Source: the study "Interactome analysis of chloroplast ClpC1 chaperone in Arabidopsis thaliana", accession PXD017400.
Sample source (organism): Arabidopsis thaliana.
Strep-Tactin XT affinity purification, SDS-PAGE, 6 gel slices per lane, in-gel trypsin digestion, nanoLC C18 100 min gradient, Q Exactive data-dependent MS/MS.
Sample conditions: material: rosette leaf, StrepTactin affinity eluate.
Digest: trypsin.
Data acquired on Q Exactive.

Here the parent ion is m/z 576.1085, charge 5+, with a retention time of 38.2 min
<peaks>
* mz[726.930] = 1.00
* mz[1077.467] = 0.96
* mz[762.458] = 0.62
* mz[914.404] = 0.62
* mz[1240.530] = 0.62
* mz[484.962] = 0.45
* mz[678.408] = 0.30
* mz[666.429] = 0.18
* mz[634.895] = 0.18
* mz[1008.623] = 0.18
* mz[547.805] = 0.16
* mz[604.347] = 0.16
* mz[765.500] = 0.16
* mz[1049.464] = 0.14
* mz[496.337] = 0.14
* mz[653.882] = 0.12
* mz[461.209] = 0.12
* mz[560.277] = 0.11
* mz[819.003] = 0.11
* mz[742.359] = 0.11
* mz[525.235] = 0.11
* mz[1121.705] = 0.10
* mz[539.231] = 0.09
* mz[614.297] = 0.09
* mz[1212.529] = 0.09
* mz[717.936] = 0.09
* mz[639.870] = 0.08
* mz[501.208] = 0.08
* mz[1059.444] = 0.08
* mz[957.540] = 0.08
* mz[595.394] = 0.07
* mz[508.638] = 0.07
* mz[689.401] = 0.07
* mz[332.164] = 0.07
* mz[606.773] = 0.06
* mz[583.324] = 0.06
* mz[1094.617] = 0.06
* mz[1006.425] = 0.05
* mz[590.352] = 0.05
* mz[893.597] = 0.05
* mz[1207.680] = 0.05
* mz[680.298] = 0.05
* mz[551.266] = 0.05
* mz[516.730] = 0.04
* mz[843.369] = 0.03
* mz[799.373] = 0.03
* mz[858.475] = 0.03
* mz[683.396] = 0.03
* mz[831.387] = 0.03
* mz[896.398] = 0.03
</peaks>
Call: SFEHLQGDYYIAPSFLDKVAVHIVK
ID confidence: very high, 99%
Chemical formula: C136H202N32O37
Error: +5.3 ppm
Bonds covered: 17 of 24
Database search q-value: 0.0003
Precursor neutral mass: 2875.506 Da
Residues whose order the peaks leave open: S1-H4, V21-K25
Labelled peaks: {"595.394": "y5", "666.429": "y6", "765.500": "y7", "893.597": "y8", "1008.623": "y9", "1121.705": "y10", "634.895": "y11 2+", "678.408": "y12 2+", "726.930": "y13 2+", "484.962": "y13 3+", "762.458": "y14 2+", "508.638": "y14 3+", "819.003": "y15 2+", "501.208": "b4", "614.297": "b5", "742.359": "b6", "799.373": "b7", "914.404": "b8", "1077.467": "b9", "539.231": "b9 2+", "1240.530": "b10", "717.936": "y13-H2O 2+", "896.398": "b8-H2O", "1059.444": "b9-H2O", "1212.529": "a10", "332.164": "PSF internal", "560.277": "PSFLD internal"}